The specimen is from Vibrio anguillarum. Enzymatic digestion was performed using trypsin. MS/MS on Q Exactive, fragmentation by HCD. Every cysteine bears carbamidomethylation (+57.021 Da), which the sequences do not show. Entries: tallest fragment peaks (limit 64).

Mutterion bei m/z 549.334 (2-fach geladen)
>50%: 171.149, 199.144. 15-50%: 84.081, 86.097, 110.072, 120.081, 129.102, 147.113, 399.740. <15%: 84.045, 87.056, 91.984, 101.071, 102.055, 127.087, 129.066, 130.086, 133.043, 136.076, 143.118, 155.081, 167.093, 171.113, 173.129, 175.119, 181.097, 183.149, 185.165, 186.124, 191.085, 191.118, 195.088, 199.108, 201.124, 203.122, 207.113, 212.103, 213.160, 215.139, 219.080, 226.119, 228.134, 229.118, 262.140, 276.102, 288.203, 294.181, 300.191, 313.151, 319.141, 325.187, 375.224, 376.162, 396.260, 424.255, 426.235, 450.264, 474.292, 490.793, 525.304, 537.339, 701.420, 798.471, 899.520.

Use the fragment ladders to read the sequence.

In neutral form, the 2+ precursor at m/z 549.334 has a mass of 1096.653 Da.

y series, C-terminal end first, starting from the mass of water plus a proton (19.018):
y1 147.113: +128.095 = K
y2 262.140: +115.027 = D
y3 375.224: +113.084 = L/I
y4 474.292: +99.068 = V
y6 701.420: +227.128 = possibly A + R, or L/I + N, or Q + V
y7 798.471: +97.051 = P
y8 899.520: +101.049 = T
Taking the last y ion from MH+ leaves 198.14 = a gap consistent with V + V

Reading from the N-terminal end, the b series starts at a proton (1.007):
b2 199.144: +198.137 = a gap consistent with V + V
b3 300.191: +101.047 = T

Partial sequence: (198.137 Da)TP(227.128 Da)VLDK. I and L are not distinguished.

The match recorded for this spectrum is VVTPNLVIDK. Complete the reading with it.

198.137: VV, 198.137 by calculation
227.128: NL, 227.127 by calculation
Peptide mass: 1096.649 Da (calculated).

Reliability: 99%
Annotated peaks: 84.081 imm. K-NH3; 86.097 imm. L/I; 87.056 imm. N; 129.102 y1-H2O+; 130.086 y1-NH3+; 147.113 y1+; 171.113 int. TP-CO; 171.149 a2+; 173.129 int. VT-CO; 181.097 int. TP-H2O; 185.165 int. LV-CO; 199.108 int. TP; 199.144 b2+; 201.124 int. VT; 212.103 int. PN; 213.160 int. LV; 228.134 int. NL; 229.118 int. ID; 262.140 y2+; 300.191 b3+; 313.151 int. TPN; 325.187 int. PNL; 375.224 y3+; 399.740 y7++; 424.255 int. PNLV; 426.235 int. TPNL; 450.264 y8++; 474.292 y4+; 490.793 y9-H2O++; 537.339 int. PNLVI; 701.420 y6+; 798.471 y7+; 899.520 y8+